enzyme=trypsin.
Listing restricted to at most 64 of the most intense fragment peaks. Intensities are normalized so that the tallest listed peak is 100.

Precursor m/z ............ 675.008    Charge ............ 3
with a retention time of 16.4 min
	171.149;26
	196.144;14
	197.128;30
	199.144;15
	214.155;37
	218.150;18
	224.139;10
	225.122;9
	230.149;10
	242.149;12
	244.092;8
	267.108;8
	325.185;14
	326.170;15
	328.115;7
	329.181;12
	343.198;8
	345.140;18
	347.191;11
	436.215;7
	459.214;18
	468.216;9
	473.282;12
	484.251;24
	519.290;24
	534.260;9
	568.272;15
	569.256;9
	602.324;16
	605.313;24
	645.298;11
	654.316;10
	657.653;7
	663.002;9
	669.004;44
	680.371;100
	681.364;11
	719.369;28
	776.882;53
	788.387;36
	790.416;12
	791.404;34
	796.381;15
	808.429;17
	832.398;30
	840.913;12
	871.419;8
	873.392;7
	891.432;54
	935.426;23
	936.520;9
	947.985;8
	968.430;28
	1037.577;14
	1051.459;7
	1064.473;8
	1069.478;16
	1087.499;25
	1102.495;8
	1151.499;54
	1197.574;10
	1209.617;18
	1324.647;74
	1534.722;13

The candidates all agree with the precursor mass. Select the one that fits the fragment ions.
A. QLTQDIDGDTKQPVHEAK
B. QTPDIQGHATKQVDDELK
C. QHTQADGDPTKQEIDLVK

Answer: A, QLTQDIDGDTKQPVHEAK. Number of matched b and y ions: 19 for A, 2 for B and 2 for C.

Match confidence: near certain, 99%
Assignments:
197.128  internal PV
214.155  a2
218.150  y2
224.139  b2-H2O
225.122  b2-NH3
230.149  internal TK
242.149  b2
244.092  internal QD
267.108  internal HE
325.185  b3-H2O
326.170  b3-NH3
329.181  y3-H2O
343.198  b3
345.140  internal TQD
347.191  y3
484.251  y4
519.290  y9++
568.272  b5-H2O
569.256  b5-NH3
605.313  y11++
654.316  y12-NH3++
669.004  prec-H2O+++
680.371  y6
719.369  y13++
776.882  y14++
790.416  y7-H2O
791.404  y7-NH3
796.381  b7-H2O
808.429  y7
832.398  y15-NH3++
840.913  y15++
871.419  b8
891.432  y16++
936.520  y8
947.985  y17++
968.430  b9-H2O
1037.577  y9
1069.478  b10-H2O
1197.574  b11-H2O
1209.617  y11
1324.647  y12
Probable second peptide in the scan: VVSEM(+15.99)GEEGQIR, charge 2, m/z 675.32; its peaks: b2 199.144, y4 473.282, y5 602.324, y7 788.387, y8 935.426, y9 1064.473, y10 1151.499